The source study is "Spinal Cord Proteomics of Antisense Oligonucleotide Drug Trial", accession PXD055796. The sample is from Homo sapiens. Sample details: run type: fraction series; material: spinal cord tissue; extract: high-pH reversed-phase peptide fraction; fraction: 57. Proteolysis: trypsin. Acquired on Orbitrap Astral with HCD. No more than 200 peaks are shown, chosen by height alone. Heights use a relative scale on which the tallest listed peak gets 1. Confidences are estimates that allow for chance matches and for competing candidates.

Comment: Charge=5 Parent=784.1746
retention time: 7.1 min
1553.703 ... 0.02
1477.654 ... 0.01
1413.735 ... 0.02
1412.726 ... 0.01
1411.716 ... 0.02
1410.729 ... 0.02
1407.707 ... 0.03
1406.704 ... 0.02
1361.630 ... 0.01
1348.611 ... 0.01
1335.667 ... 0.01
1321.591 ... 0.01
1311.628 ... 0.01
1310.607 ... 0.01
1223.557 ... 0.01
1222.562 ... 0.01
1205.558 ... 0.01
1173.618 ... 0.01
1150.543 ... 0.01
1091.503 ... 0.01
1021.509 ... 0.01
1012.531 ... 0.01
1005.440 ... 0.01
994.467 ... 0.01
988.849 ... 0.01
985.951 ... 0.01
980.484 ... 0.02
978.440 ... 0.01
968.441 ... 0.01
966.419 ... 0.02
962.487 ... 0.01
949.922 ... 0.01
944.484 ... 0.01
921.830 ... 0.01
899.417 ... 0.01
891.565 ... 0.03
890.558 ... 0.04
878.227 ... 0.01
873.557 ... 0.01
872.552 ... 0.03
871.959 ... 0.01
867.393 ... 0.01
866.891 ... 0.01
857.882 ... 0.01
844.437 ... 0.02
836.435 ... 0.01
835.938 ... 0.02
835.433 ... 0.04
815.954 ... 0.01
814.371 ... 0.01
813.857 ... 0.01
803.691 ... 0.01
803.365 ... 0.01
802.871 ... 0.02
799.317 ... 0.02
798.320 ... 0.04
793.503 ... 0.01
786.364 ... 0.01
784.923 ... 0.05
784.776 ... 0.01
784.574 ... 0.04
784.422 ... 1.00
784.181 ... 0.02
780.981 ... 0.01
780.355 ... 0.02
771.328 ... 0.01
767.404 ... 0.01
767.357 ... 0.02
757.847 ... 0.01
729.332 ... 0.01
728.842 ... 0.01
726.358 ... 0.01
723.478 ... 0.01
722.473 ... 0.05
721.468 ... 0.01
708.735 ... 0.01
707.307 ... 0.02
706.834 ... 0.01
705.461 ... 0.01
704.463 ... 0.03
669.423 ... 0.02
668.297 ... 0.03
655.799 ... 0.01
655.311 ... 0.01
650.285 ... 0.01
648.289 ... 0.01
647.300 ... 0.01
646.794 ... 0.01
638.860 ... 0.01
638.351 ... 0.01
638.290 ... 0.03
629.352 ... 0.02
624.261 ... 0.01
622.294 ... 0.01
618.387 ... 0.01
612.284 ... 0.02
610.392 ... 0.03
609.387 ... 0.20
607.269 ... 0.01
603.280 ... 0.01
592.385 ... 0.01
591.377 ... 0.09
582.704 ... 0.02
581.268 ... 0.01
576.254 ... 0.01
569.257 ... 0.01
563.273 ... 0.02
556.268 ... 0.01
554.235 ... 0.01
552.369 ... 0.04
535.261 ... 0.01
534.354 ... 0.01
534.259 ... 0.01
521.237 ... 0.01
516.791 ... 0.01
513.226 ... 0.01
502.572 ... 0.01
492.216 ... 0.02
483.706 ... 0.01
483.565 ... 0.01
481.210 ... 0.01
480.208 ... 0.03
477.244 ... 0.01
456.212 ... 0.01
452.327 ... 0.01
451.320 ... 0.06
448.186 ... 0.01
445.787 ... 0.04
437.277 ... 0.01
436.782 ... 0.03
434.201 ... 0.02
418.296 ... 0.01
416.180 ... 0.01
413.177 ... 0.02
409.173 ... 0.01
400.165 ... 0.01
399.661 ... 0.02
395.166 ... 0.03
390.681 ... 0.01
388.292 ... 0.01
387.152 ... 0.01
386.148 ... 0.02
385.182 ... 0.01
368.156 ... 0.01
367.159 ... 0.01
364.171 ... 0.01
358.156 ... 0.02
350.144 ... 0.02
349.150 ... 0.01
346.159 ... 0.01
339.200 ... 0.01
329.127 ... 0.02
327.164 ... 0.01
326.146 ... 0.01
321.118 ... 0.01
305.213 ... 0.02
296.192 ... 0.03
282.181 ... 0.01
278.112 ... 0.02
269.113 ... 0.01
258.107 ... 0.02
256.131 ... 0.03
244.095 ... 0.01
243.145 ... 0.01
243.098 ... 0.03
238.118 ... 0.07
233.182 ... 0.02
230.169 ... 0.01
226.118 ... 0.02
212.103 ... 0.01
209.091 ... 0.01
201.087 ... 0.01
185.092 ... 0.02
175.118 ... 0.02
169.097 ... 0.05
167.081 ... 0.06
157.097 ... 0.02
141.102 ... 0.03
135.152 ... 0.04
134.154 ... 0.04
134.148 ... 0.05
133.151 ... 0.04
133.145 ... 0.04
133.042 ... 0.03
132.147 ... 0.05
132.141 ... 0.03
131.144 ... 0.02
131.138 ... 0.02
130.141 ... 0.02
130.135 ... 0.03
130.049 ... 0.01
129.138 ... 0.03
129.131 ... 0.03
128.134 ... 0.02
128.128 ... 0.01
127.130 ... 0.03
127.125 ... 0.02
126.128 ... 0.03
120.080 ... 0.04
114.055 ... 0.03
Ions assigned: 114.06: b(1), 120.08: imm(F), 126.13: reporter ion, 127.13: reporter ion, 127.13: reporter ion, 128.13: reporter ion, 128.13: reporter ion, 129.13: reporter ion, 129.14: reporter ion, 130.14: reporter ion, 130.14: reporter ion, 131.14: reporter ion, 131.14: reporter ion, 132.14: reporter ion, 132.15: reporter ion, 133.04: imm(C(cam)), 133.15: reporter ion, 133.15: reporter ion, 134.15: reporter ion, 134.15: reporter ion, 135.15: reporter ion, 141.10: internal AP-CO, 157.10: internal PS-CO, 167.08: internal PS-H2O, 169.10: internal AP, 185.09: internal PS, 201.09: internal AE, 212.10: internal PGG, 226.12: internal APG, 238.12: internal PSA-H2O, 243.10: b(2), 256.13: internal PSA, 258.11: internal GAE, 282.18: internal PAL, 296.19: y(3)-H2O^2, 305.21: tag ion, 326.15: internal PGGGG, 327.16: internal PSAA, 329.13: internal AC[Carbamidomethyl]P, 339.20: internal PALG, 386.15: internal PGAC[Carbamidomethyl], 387.15: internal PGAC[Carbamidomethyl] M+1, 400.17: internal AC[Carbamidomethyl]PA, 409.17: b(4)-H2O, 413.18: internal PGGGGS, 436.78: y(6)-H2O^2, 437.28: y(6)-NH3^2, 445.79: y(6)^2, 451.32: y(1), 452.33: y(1) M+1, 480.21: b(5)-H2O, 481.21: b(5)-H2O M+1, 516.79: y(7)-H2O^2, 534.35: y(2)-H2O, 552.37: y(2), 554.24: internal PGAC[Carbamidomethyl]PA, 569.26: b(6), 591.38: y(3)-H2O, 592.39: y(3)-H2O M+1, 603.28: b(12)-NH3^2, 609.39: y(3), 610.39: y(3) M+1, 629.35: y(10)-H2O^2, 638.35: y(10)^2, 646.79: b(13)-NH3^2, 647.30: b(13)-NH3^2 M+1, 655.31: b(13)^2, 704.46: y(4)-H2O, 705.46: y(4)-H2O M+1, 722.47: y(4), 723.48: y(4) M+1, 767.40: y(14)^2, 780.36: b(8)-H2O, 784.18: precursor^5, 793.50: y(5), 835.43: y(16)-H2O^2, 835.94: y(16)-H2O^2 M+1, 836.44: y(16)-H2O^2 M+2, 844.44: y(16)^2, 872.55: y(6)-H2O, 873.56: y(6)-H2O M+1, 890.56: y(6), 891.57: y(6) M+1, 1005.44: b(10)-NH3, 1205.56: b(12)-NH3, 1222.56: b(12), 1223.56: b(12) M+1, 1321.59: b(29)^2, 1553.70: b(34)-H2O^2
Call: [Acetyl]-AEPSAATQSHSISSSSFGAEPSAPGGGGSPGAC[Carbamidomethyl]PALGTK[TMTpro]
Est. probability: 0.90
Other candidates: none in contention
Molecular formula: C158[13C]7H259N45[15N]2O61S
Monoisotopic mass: 3915.8506 Da
Explained intensity: 49%
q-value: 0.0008
Species: Homo sapiens
Neutral mass: 3915.837 Da
Order not shown by the fragments: P3-A6, T7-I12, S14-A23, P24-G25, G26-S29, P30-C33